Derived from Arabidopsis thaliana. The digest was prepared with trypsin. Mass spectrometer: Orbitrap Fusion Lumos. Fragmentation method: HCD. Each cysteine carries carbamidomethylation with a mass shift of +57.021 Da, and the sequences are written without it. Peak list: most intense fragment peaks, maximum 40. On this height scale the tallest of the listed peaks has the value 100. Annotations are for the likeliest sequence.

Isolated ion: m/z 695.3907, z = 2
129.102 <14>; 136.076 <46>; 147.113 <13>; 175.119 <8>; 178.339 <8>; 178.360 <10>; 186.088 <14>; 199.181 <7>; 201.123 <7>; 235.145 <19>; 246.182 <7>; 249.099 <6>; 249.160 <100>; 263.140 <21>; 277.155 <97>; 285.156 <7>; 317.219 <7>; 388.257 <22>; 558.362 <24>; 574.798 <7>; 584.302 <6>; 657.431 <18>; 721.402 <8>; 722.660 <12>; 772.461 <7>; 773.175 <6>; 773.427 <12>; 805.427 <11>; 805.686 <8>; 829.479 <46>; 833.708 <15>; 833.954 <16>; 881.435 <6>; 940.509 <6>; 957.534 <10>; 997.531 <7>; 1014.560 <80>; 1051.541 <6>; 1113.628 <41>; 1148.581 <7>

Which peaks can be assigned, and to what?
{"y1 +K": 147.11, "y2 +V": 246.18, "y3 +A": 317.22, "y4 +A": 388.26, "y6 +GI": 558.36, "y7 +V": 657.43, "y8 +D": 772.46, "y9 +G": 829.48, "y10 +Q": 957.53, "y11 +G": 1014.56, "y12 +V": 1113.63, "b2 +IY": 277.16, "y1-H2O": 129.10, "y10-NH3": 940.51, "y11-NH3": 997.53, "a2": 249.16, "GQ internal": 186.09, "YV-CO internal": 235.15, "YV internal": 263.14, "VGQ internal": 285.16, "imm. Y": 136.08}

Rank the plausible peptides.
IYVGQGDVGIAAVK
Estimated confidence: 0.99

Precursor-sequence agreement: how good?
The calculated m/z is 695.3905, so the error is +0.3 ppm.

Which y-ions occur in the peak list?
y1, y2, y3, y4, y6, y7, y8, y9, y10, y11 and y12.